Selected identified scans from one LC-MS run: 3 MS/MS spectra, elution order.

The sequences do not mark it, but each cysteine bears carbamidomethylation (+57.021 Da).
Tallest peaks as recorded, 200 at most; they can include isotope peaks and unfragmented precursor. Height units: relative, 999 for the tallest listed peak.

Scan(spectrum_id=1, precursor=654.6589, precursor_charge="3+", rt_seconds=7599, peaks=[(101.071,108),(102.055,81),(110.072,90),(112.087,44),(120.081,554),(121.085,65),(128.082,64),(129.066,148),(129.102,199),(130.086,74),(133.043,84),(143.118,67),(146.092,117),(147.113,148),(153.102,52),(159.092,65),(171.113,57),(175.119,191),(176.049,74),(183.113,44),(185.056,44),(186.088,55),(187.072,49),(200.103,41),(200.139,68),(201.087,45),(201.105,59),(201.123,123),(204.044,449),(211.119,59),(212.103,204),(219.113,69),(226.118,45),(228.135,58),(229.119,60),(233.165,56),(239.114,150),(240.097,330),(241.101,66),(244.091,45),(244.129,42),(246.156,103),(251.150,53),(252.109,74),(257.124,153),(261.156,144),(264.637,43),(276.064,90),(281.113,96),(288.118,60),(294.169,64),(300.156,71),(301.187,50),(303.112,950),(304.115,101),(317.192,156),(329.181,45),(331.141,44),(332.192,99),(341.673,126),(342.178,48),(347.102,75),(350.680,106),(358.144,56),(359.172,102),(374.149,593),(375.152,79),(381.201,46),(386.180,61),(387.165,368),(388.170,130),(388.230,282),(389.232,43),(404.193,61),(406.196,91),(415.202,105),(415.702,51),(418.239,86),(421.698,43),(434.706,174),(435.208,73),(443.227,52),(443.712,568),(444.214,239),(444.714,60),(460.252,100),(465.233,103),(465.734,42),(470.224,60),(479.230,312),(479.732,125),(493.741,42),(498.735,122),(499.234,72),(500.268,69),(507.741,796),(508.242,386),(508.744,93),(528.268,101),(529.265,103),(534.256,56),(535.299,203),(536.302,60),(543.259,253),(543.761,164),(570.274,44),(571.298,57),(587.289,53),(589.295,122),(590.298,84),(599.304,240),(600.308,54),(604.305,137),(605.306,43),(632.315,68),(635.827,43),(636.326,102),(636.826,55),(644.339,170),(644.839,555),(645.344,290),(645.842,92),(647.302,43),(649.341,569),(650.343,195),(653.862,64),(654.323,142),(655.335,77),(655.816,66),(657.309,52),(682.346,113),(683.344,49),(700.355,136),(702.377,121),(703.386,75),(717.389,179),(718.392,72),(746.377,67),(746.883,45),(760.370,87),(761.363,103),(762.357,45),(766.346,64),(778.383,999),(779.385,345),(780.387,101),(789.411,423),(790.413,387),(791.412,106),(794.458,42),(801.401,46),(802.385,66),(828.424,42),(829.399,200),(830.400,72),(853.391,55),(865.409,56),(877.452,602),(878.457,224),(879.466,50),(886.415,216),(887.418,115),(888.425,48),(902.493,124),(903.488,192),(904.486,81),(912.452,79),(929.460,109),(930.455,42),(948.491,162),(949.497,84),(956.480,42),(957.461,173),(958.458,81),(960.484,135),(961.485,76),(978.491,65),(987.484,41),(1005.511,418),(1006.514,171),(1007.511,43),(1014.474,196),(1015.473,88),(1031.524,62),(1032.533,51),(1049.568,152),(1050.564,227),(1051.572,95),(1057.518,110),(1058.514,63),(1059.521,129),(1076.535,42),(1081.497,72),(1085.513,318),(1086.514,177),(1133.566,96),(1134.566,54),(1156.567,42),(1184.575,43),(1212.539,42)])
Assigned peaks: 175.119: y1 +R, 246.156: y2 +A, 317.192: y3 +A, 388.230: y4 +A, 535.299: y5 +F, 649.341: y6 +N, 778.383: y7 +E, 877.452: y8 +V, 948.491: y9 +A, 1005.511: y10 +G, 1133.566: y12 +GA, 294.169: b2 +RH, 381.201: b3 +S, 528.268: b4 +F, 264.637: b4(2+), 599.304: b5 +A, 300.156: b5(2+), 700.355: b6 +T, 350.680: b6(2+), 829.399: b7 +E, 415.202: b7(2+), 886.415: b8 +G, 443.712: b8(2+), 957.461: b9 +A, 479.230: b9(2+), 1014.474: b10 +G, 507.741: b10(2+), 1085.513: b11 +A, 543.259: b11(2+), 1184.575: b12 +V, 657.309: b13(2+) +E, 632.315: y6-NH3, 760.370: y7-H2O, 761.363: y7-NH3, 1059.521: y11-NH3, 341.673: b6-H2O(2+), 406.196: b7-H2O(2+), 434.706: b8-H2O(2+), 470.224: b9-H2O(2+), 498.735: b10-H2O(2+), 534.256: b11-H2O(2+), 801.401: a7, 929.460: a9, 1057.518: a11, 101.071: int. GA-CO, 129.066: int. GA, 143.118: int. AV-CO, 171.113: int. AV, 186.088: int. GAG, 187.072: int. EG, 200.103: int. AGA, 201.123: int. VE-CO, 219.113: int. FA, 228.135: int. GAV, 229.119: int. VE, 244.091: int. EN, 257.124: int. GAGA, 288.118: int. TEG, 404.193: int. NFAA, 102.055: E immonium, 110.072: H immonium, 112.087: R-NH3 immonium, 120.081: F immonium, 121.085: F immonium+i, 342.178: b6-H2O(2+)+i, 389.232: y4+i, 415.702: b7(2+)+i, 435.208: b8-H2O(2+)+i, 444.214: b8(2+)+i, 444.714: b8(2+)+2i, 479.732: b9(2+)+i, 499.234: b10-H2O(2+)+i, 508.242: b10(2+)+i, 508.744: b10(2+)+2i, 536.302: y5+i, 543.761: b11(2+)+i, 600.308: b5+i, 650.343: y6+i, 779.385: y7+i, 780.387: y7+2i, 830.400: b7+i, 878.457: y8+i, 879.466: y8+2i, 887.418: b8+i, 888.425: b8+2i, 949.497: y9+i, 958.458: b9+i, 1006.514: y10+i, 1007.511: y10+2i, 1015.473: b10+i, 1058.514: a11+i, 1086.514: b11+i, 1134.566: y12+i
Putative peptide: RHSFATEGAGAVENFAAAR - confident, 99%
Formula: C84H128N28O27 | Theoretical neutral mass: 1960.9504 Da | Protein match: Protein FAM83H (FAM83H, Q6ZRV2) | Order not fixed by the main ion series: R1-H2

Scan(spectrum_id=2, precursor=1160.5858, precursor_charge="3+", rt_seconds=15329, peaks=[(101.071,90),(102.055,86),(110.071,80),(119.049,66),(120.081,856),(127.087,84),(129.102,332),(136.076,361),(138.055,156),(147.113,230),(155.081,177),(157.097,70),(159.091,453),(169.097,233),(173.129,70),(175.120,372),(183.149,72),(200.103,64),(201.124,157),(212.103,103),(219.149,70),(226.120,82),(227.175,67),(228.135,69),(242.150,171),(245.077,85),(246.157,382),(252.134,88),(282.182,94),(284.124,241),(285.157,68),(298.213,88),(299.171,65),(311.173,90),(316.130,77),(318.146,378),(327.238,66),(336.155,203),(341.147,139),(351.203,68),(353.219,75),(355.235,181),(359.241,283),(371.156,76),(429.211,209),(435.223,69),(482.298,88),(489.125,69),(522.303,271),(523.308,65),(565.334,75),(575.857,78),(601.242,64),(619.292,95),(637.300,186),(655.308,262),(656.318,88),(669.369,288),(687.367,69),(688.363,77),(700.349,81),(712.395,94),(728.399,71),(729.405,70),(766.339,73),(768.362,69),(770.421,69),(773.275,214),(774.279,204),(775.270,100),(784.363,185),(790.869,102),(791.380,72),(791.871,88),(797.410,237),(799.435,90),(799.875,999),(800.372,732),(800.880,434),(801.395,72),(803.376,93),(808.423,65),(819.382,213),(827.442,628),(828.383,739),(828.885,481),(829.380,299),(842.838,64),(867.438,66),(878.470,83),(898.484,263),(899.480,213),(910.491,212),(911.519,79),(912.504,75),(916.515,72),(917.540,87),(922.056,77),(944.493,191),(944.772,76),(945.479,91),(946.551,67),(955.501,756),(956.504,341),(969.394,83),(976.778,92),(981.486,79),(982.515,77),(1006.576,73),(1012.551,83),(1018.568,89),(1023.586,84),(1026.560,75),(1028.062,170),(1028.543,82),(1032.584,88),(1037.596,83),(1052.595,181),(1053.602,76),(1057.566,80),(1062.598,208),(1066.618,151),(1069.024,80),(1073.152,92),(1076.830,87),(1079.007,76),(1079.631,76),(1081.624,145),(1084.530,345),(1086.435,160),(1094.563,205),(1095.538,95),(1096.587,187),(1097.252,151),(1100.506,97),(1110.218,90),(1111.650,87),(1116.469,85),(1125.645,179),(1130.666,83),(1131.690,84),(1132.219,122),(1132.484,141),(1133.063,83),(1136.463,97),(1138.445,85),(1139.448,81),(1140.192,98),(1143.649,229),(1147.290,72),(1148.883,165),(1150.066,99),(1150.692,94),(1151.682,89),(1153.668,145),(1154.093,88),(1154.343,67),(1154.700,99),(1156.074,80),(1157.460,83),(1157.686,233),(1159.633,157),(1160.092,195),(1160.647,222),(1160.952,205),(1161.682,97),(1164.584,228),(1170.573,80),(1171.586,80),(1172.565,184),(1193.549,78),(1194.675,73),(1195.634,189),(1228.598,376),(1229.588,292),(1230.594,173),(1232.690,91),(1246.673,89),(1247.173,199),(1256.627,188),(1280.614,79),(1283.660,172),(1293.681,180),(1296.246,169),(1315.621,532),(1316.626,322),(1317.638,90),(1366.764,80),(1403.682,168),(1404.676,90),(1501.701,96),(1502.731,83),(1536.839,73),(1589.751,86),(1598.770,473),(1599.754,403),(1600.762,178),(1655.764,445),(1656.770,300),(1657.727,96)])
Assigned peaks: 175.120: y1 +R, 246.157: y2 +A, 359.241: y3 +I, 522.303: y4 +Y, 669.369: y5 +F, 770.421: y6 +T, 827.442: y7 +G, 898.484: y8 +A, 955.501: y9 +G, 1084.530: y10 +E, 1228.598: y12 +GS, 1315.621: y13 +S, 1501.701: y15 +GE, 799.875: y16(2+) +P, 1655.764: y17 +G, 828.383: y17(2+), 336.155: b3 +TSF, 435.223: b4 +V, 655.308: b6 +GY, 1170.573: b11, 1283.660: b12 +L, 1598.770: b14 +WE, 790.869: y16-H2O(2+), 819.382: y17-H2O(2+), 318.146: b3-H2O, 637.300: b6-H2O, 784.363: b7-H2O, 127.087: int. GP-CO, 129.102: int. VG-CO, 155.081: int. GP, 157.097: int. VG, 169.097: int. PA, 173.129: int. TV-CO, 201.124: int. TV, 212.103: int. GPG, 227.175: int. LL, 284.124: int. PGE, 316.130: int. WE, 341.147: int. GPGE, 371.156: int. PGES, 429.211: int. LWE, 482.298: int. PATVL, 102.055: E immonium, 120.081: F immonium, 136.076: Y immonium, 159.091: W immonium, 523.308: y4+i, 800.372: y16(2+)+i, 800.880: y16(2+)+2i, 828.885: y17(2+)+i, 829.380: y17(2+)+2i, 899.480: y8+i, 956.504: y9+i, 1171.586: b11+i, 1316.626: y13+i, 1317.638: y13+2i, 1656.770: y17+i
Putative peptide: TSFVGYFPATVLWELLGPGESGSEGAGTFYIAR - confident, 99%
Formula: C163H235N37O48 | Theoretical neutral mass: 3478.7085 Da | Protein match: Helicase MOV-10 (MOV10, Q9HCE1) | Order not fixed by the main ion series: T1-F3, G5-Y6, F7-V11, W13-E14, G19-E20, G22-S23

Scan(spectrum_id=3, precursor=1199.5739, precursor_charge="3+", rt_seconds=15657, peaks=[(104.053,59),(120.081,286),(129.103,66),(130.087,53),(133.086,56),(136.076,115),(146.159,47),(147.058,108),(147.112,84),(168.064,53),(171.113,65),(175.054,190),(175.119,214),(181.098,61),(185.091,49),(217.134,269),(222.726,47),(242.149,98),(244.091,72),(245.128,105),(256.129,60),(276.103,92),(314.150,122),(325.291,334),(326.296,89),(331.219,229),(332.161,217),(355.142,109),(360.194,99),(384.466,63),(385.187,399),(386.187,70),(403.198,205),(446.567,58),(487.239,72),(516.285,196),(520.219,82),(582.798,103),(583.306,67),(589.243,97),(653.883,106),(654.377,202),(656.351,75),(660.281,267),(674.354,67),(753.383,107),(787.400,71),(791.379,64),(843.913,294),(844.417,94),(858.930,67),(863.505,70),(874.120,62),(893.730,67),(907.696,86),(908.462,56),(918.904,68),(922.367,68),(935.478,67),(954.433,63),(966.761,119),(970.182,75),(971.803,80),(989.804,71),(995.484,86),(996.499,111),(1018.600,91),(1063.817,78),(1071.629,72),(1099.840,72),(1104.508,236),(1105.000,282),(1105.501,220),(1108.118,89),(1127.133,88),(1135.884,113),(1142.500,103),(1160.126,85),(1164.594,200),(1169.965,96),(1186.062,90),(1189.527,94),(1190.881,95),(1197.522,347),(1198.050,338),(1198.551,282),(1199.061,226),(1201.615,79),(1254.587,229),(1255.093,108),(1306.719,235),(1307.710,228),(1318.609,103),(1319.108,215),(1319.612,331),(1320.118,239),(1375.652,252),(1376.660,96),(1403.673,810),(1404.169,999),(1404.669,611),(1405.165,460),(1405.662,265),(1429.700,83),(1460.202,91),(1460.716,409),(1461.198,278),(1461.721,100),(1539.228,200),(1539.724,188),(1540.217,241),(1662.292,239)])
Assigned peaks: 175.119: y1 +R, 331.219: y2 +R, 1164.594: y9, 582.798: y9(2+), 843.913: y13(2+), 995.484: y16(2+) +TSD, 1104.508: y18(2+) +SM, 1318.609: y21(2+) +ELW, 1403.673: y23(2+) +GL, 1460.202: y24(2+) +I, 1539.228: y26(2+) +SA, 175.054: b1 +[Carbamyl]-M, 276.103: b2 +T, 520.219: b4 +PF, 791.379: b7 +SAI, 355.142: b3-H2O, 589.243: b5-H2O, 660.281: b6-H2O, 147.058: a1, 242.149: int. AIG, 314.150: int. PFS-H2O, 332.161: int. PFS, 403.198: int. PFSA, 104.053: M immonium, 120.081: F immonium, 844.417: y13(2+)+i, 1105.000: y18(2+)+i, 1105.501: y18(2+)+2i, 1319.108: y21(2+)+i, 1319.612: y21(2+)+2i, 1320.118: y21(2+)+3i, 1404.169: y23(2+)+i, 1404.669: y23(2+)+2i, 1405.165: y23(2+)+3i, 1539.724: y26(2+)+i, 1540.217: y26(2+)+2i
Putative peptide: [Carbamyl]-MTPFSAIGLELWSMTSDIFFDNFIICADRR - fairly confident, 90%
Formula: C162H242N40O47S3 | Theoretical neutral mass: 3595.6938 Da | Protein match: Calnexin (CANX, P27824) | Order not fixed by the main ion series: P3-F4, S5-A6, G8-L9, E10-W12, S13-M14, T15-D17, I18-D21, N22-D28

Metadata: The sample material stems from Homo sapiens. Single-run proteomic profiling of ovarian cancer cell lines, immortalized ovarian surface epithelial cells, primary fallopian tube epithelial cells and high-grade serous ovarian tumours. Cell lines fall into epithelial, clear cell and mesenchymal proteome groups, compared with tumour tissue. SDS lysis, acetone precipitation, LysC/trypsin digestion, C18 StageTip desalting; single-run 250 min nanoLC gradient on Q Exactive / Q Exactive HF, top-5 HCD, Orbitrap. Digestion was done with trypsin. Acquired with HCD fragmentation.